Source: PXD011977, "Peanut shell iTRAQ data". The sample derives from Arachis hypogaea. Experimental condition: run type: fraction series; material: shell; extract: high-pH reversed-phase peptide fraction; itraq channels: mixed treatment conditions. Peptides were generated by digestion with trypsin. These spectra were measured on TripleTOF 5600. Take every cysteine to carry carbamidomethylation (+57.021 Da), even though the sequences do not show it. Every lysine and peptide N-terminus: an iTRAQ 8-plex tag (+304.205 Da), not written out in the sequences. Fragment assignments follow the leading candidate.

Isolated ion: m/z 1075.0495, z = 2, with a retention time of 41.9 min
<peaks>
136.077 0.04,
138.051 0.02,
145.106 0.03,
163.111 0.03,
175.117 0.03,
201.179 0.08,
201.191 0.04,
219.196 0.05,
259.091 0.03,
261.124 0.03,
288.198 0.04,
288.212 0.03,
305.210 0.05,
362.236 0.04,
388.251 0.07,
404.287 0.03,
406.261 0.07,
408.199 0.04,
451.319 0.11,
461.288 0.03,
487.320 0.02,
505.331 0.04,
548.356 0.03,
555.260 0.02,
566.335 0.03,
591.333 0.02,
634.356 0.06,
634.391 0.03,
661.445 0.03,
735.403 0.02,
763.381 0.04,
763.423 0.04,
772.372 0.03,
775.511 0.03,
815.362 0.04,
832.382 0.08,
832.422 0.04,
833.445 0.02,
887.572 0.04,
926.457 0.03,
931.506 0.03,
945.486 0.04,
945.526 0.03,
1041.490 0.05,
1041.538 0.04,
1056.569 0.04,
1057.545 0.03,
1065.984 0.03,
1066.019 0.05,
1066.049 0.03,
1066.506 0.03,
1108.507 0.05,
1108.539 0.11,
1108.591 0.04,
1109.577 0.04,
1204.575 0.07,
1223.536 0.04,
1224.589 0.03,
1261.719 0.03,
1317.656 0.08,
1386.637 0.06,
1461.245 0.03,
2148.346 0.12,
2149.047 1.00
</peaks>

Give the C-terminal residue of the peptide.
R = arginine.

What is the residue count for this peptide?
14 amino acid residues.

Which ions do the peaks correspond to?
175.117: y1 +R, 945.486: y7, 1108.539: y8 +Y, 1386.637: y10 +YD, 406.261: b1 +T, 505.331: b2 +V, 763.423: b4 +EE, 1041.490: b6 +YD, 1204.575: b7 +Y, 1317.656: b8 +L, 555.260: y4-NH3, 815.362: y6-NH3, 487.320: b2-H2O, 1066.019: precursor-H2O++, 1066.506: precursor-NH3++, 2149.047: precursor, 136.077: imm Y

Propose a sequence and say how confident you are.
1. TVEEYDYLPYFYSR (confidence 99%)